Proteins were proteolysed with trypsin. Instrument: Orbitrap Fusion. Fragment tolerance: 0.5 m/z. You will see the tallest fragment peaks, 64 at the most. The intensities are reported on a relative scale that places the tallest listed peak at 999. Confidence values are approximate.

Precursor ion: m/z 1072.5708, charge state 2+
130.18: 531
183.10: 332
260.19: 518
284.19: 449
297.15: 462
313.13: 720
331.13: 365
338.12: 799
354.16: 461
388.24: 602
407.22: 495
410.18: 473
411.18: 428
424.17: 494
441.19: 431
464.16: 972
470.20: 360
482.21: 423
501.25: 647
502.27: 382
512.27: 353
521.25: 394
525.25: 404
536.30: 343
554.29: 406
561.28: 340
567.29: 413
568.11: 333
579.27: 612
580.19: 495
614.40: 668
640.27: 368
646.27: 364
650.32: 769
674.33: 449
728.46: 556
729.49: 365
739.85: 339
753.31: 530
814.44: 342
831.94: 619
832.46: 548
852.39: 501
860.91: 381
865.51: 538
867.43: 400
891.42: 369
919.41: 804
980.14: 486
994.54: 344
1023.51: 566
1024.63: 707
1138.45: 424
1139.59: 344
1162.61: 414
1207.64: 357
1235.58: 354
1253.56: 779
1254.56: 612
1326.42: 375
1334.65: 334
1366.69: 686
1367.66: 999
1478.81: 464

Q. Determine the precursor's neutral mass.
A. Using (m/z − 1.00728) × 2, the mass is 2143.127 Da.

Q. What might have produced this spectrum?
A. [-17.0265]-QILSGPAQLDDGTHNLLGALK [0.99]

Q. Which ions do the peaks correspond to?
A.
  260.19 y2
  331.13 y3
  338.12 b3
  388.24 y4
  407.22 b4-18
  482.21 b5
  501.25 y5
  512.27 y10(2+)
  561.28 b6-18
  579.27 b6
  614.40 y6
  650.32 b7
  728.46 y7
  831.94 y16(2+)
  865.51 y8
  891.42 b9
  1023.51 y10
  1138.45 y11
  1139.59 y11 13C
  1253.56 y12
  1254.56 y12 13C
  1366.69 y13

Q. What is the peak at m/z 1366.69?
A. m/z 1366.69 is due to y13, that is, the last 13 residues (LDDGTHNLLGALK), charge 1+.